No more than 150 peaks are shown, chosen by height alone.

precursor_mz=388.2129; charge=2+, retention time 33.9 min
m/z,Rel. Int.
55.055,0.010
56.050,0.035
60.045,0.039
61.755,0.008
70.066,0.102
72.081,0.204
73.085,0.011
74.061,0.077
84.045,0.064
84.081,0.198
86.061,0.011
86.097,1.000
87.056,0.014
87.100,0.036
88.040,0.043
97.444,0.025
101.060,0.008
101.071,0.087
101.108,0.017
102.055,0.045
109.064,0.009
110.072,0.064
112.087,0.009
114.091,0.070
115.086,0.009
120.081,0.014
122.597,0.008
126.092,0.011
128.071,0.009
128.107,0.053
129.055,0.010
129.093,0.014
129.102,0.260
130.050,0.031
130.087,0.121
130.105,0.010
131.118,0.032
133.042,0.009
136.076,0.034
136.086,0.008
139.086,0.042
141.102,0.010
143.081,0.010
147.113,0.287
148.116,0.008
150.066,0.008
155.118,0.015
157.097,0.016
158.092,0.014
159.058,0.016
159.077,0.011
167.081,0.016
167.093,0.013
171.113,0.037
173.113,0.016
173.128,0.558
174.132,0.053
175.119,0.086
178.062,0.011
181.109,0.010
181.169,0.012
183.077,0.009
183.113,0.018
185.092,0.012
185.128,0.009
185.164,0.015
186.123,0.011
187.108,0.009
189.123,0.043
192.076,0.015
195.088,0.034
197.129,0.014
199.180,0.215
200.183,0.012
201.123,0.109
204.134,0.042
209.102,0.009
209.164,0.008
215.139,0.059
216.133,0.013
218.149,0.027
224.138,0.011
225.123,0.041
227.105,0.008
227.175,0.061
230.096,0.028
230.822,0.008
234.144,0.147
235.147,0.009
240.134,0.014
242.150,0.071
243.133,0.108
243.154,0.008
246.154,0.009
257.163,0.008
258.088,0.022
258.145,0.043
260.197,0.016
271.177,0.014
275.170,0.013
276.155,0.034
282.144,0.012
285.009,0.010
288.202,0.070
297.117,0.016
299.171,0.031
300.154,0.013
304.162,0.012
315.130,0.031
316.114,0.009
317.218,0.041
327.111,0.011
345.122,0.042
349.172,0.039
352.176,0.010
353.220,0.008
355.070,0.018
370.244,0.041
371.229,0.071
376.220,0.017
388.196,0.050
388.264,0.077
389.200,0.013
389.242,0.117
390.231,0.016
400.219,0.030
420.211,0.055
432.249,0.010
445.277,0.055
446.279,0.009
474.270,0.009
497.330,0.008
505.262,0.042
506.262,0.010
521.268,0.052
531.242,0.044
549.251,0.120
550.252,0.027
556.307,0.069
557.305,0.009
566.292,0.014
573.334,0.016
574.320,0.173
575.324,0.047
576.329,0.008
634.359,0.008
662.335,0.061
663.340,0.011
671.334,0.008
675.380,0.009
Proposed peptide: LLEADSK
Match confidence: firm
Formula: C33H58N8O13
Calculated monoisotopic mass: 774.4123 Da
Precursor error: -1.4 ppm
Cleavages seen: 6 of 6
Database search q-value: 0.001
From protein: Ecotropic viral integration site 5 like (Evi5l, H3BKQ3)
Location: 47-53
Fragment annotation: imm(S) = 60.05, imm(E-H2O) = 84.05, imm(K-NH3) = 84.08, imm(L/I) = 86.10, imm(L/I) iso1 = 87.10, imm(D) = 88.04, imm(K) = 101.11, imm(E) = 102.06, y1-H2O = 129.10, y1-NH3 = 130.09, y1-H2O iso1 = 130.11, y1 = 147.11, y1 iso1 = 148.12, a2 = 199.18, a2 iso1 = 200.18, b2-H2O = 209.16, y2-H2O = 216.13, b2 = 227.18, y2 = 234.14, y2 iso1 = 235.15, EAD internal = 316.11, y3 = 349.17, y4 = 420.21, y5-H2O = 531.24, y5 = 549.25, y5 iso1 = 550.25, y6 = 662.34, y6 iso1 = 663.34

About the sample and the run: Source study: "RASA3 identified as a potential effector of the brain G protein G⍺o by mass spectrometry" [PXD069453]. Sample origin: Mus musculus. Cleaved with trypsin. Fragmentation: HCD; instrument: Q Exactive Plus.